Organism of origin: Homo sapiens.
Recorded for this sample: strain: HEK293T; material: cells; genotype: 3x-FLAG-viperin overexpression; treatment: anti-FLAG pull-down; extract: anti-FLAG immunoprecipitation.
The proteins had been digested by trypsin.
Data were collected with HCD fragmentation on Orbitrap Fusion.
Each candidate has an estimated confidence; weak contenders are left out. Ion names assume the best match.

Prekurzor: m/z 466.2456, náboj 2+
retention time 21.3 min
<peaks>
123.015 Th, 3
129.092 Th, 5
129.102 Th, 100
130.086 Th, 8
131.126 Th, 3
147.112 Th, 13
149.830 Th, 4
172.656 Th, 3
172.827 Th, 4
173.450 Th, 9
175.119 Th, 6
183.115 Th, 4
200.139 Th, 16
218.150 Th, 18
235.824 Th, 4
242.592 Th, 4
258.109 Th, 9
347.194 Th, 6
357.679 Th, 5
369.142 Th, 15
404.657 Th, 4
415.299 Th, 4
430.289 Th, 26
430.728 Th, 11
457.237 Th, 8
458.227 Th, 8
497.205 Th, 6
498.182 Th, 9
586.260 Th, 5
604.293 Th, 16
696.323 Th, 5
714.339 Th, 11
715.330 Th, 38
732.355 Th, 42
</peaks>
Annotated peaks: 147.112 = y1 +K, 218.150 = y2 +A, 347.194 = y3 +E, 604.293 = y5 +EQ, 732.355 = y6 +Q, 430.728 = y7^2+ +K, 200.139 = b2 +AK, 457.237 = b4 +QE, 714.339 = b6 +QE, 357.679 = b6^2+, 129.102 = y1-H2O, 130.086 = y1-NH3, 458.227 = y4-NH3, 715.330 = y6-NH3, 183.115 = b2-NH3, 696.323 = b6-H2O, 258.109 = QE internal
Top hit: AKQEQEAK
How sure: 99%
Mods: none; Formula: C38H66N12O15; Matched intensity: 73%; Cleavages seen: 7 of 7; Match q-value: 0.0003; Observed mass: 930.477 Da